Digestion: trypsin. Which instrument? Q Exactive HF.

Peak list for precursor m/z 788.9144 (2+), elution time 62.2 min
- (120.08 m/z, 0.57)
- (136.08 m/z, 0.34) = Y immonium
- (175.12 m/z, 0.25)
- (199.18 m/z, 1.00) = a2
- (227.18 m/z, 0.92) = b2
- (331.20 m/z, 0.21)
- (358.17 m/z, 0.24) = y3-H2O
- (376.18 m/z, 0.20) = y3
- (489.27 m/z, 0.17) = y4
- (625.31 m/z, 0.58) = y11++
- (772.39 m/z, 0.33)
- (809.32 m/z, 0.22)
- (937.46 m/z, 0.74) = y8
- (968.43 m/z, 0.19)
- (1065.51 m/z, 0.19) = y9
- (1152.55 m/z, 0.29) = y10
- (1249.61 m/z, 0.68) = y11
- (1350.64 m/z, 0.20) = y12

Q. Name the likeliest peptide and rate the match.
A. LITPSQGDIYLNDK, 0.99

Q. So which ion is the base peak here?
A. m/z 199.18 is assigned as a2, that is, the first 2 residues (LI), charge 1+, minus CO.

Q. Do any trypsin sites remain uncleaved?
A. No site was missed.